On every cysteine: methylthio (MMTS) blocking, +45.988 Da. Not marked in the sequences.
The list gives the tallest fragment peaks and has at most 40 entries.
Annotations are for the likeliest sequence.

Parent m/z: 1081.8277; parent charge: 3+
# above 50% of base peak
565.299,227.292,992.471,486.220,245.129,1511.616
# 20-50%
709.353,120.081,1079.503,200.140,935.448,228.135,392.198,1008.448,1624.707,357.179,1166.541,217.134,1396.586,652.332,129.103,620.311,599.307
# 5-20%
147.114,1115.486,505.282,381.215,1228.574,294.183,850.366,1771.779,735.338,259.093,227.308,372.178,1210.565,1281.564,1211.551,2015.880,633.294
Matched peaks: F immonium at 120.081, y_1-18 at 129.103, y_1 at 147.114, a_2 at 200.140, int. PF-28 at 217.134, b_2 at 228.135, int. PF at 245.129, int. EE at 259.093, y_2 at 294.183, b_3 at 357.179, int. IEE at 372.178, y_3 at 381.215, int. PFF at 392.198, b_4 at 486.220, int. LPFF at 505.282, y_5 at 565.299, b_5 at 599.307, int. PFFLD at 620.311, y_6 at 652.332, y_7 at 709.353, int. PFFLDD at 735.338, y_9 at 935.448, y_10 at 992.471, y_19(2+) at 1008.448, y_11 at 1079.503, b_10 at 1115.486, y_12 at 1166.541, b_11-18 at 1210.565, b_11-17 at 1211.551, b_11 at 1228.574, y_13 at 1281.564, y_14 at 1396.586, y_15 at 1511.616, y_16 at 1624.707, y_17 at 1771.779, y_19 at 2015.880
Best hit: NIEEISQEDGLPFFLDDDSSGPEGSPSSFK [90%]
Modified residues: none; Theoretical neutral mass: 3242.4415 Da; Share of listed intensity explained: 91%; Observed mass: 3242.461 Da

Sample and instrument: Taxonomy: Arabidopsis thaliana. Proteolytic enzyme: trypsin. The peptide ions were fragmented by HCD; the mass spectrometer was Orbitrap Exploris 480.